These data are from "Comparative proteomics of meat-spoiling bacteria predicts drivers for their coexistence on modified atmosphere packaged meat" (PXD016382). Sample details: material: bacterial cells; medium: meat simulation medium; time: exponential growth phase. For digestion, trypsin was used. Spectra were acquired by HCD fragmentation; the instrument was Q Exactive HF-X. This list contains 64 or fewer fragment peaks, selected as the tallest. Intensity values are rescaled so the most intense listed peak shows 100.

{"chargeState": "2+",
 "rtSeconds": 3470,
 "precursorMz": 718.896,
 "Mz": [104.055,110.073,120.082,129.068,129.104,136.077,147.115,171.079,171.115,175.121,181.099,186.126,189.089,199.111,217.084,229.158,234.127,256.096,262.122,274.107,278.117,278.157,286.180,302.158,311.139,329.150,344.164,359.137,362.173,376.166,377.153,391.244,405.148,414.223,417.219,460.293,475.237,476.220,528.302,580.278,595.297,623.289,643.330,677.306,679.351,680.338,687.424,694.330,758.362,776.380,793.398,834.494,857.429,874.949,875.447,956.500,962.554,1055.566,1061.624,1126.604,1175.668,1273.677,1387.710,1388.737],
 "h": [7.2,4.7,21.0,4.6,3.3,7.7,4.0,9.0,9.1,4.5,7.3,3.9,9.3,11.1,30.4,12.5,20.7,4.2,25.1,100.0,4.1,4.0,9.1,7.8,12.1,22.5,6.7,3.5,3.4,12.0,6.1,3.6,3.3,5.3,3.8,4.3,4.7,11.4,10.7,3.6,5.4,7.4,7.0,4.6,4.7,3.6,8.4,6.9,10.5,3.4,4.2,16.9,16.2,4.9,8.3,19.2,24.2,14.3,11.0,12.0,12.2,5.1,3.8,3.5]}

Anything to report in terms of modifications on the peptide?
No, none.

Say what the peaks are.
175.121 y1+ | 460.293 y4+ | 687.424 y6+ | 834.494 y7+ | 962.554 y8+ | 1061.624 y9+ | 1175.668 y10+ | 262.122 b2+ | 376.166 b3+ | 475.237 b4+ | 359.137 b3-NH3+ | 234.127 a2+ | 286.180 int(LTA) | 120.082 imm. F

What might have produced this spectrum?
NFNVQFNLTALR, 99%